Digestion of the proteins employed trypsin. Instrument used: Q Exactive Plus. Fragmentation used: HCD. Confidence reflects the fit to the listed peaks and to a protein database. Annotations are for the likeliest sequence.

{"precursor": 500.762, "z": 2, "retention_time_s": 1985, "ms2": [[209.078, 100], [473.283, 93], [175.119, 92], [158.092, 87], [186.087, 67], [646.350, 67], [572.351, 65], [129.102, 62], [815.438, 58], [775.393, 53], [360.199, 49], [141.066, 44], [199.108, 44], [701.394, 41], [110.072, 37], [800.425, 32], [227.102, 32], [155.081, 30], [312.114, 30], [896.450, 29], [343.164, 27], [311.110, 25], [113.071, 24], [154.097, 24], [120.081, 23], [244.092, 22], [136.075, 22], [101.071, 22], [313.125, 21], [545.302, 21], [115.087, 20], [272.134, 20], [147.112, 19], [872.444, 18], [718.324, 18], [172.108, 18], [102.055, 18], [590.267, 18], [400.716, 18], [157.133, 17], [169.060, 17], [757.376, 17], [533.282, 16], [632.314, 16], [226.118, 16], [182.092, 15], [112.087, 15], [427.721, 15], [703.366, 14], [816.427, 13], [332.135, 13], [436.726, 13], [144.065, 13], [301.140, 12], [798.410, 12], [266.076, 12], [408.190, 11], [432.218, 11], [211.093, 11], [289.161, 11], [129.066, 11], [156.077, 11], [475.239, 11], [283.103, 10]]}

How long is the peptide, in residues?
It contains 9 residues.

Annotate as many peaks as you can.
175.119 y1, 289.161 y2, 360.199 y3, 473.283 y4, 572.351 y5, 701.394 y6, 815.438 y7, 186.087 b2, 798.410 y7-NH3, 169.060 b2-NH3, 283.103 b3-NH3, 158.092 a2, 272.134 a3, 343.164 NEV internal, 102.055 E immonium, 112.087 R-NH3 immonium

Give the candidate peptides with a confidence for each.
NANEVIANR
Confidence: secure

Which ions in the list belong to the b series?
b2.

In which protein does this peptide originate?
Fumarate hydratase 1, mitochondrial (FUM1, P93033), residues 134 to 142 (shared; other genes: 6).

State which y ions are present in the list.
y1, y2, y3, y4, y5, y6 and y7.